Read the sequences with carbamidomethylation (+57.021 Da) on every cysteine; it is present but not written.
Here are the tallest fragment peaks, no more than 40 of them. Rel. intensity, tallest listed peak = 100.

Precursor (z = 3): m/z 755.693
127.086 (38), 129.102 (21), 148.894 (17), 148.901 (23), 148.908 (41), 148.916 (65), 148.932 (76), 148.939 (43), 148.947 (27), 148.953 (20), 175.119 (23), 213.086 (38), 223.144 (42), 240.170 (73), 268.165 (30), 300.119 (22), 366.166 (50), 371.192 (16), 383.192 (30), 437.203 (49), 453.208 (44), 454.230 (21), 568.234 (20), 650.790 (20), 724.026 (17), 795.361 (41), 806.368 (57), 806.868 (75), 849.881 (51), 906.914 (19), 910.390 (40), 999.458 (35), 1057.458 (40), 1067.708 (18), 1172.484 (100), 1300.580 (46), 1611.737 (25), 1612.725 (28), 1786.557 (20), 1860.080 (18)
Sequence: [Delta:H(2)C(2)]-QLDALSPDVKDFDNLDYDR - favoured, 65%; or anything else - outside chance, 35%
Precursor neutral mass: 2264.057 Da
Labelled peaks:
127.086 38 a1
129.102 21 ?
148.894 17 ?
148.901 23 ?
148.908 41 ?
148.916 65 ?
148.932 76 ?
148.939 43 ?
148.947 27 ?
148.953 20 ?
175.119 23 y1
213.086 38 internal PD
223.144 42 ?
240.170 73 a2
268.165 30 b2
300.119 22 internal SPD
366.166 50 b3-NH3
371.192 16 ?
383.192 30 b3
437.203 49 b4-NH3
453.208 44 y3
454.230 21 b4
568.234 20 y4
650.790 20 y10++
724.026 17 ?
795.361 41 y6
806.368 57 y13++
806.868 75 y13++ 13C
849.881 51 y14++
906.914 19 ?
910.390 40 y7
999.458 35 y17++
1057.458 40 y8
1067.708 18 ?
1172.484 100 y9
1300.580 46 y10
1611.737 25 y13
1612.725 28 ?
1786.557 20 ?
1860.080 18 ?

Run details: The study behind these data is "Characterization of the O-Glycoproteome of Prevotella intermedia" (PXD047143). Species sampled: Prevotella intermedia ATCC 25611 = DSM 20706. Conditions of this sample: strain: ATCC 25611. The enzyme used for digestion was trypsin. Acquisition instrument: Orbitrap Fusion Lumos.